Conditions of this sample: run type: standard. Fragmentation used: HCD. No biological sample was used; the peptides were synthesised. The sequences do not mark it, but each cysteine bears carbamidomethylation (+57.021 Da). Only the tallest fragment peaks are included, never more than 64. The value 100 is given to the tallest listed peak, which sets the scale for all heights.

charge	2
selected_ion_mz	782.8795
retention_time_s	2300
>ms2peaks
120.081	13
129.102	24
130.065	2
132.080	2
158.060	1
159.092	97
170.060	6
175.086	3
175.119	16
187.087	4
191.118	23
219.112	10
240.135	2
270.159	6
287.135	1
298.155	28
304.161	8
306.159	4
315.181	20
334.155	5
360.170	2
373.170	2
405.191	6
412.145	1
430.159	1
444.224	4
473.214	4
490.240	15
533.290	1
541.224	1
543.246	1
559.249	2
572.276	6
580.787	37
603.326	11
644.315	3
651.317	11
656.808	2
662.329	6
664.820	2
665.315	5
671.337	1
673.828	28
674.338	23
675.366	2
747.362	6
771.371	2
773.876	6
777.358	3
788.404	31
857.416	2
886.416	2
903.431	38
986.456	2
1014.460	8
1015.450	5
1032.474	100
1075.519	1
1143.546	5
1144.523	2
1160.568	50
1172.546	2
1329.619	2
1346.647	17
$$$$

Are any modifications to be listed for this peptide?
No modification to report.

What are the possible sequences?
AFWKEDNALWER
Est. probability: 0.99
Runners-up: -

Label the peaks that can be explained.
1032.474  y8
159.092  W immonium
1160.568  y9
903.431  y7
580.787  y9++
788.404  y6
673.828  y10++
191.118  a2
315.181  internal WK
1346.647  y10
175.119  y1
490.240  y3
120.081  F immonium
603.326  y4
219.112  b2
1014.460  y8-H2O
304.161  y2
662.329  b5
405.191  b3
747.362  y11++
773.876  p-H2O++
572.276  y9-NH3++
334.155  internal FW
665.315  y10-NH3++
1015.450  y8-NH3
1143.546  y9-NH3
473.214  y3-NH3
444.224  internal WKE
306.159  internal FW-CO
644.315  b5-H2O
777.358  b6
771.371  y6-NH3
559.249  internal WKED
1329.619  y10-NH3
373.170  internal KED
664.820  y10-H2O++
430.159  internal EDNA
1075.519  b9
533.290  b4
287.135  y2-NH3

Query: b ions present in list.
b2, b3, b4, b5, b6 and b9.

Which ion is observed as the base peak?
m/z 1032.474 is due to y8, that is, the last 8 residues (EDNALWER), charge 1+.

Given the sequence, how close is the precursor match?
The mass error is -1.6 ppm, as the calculated m/z is 782.8808.

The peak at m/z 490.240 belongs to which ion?
m/z 490.240 is due to y3, that is, the last 3 residues (WER), charge 1+.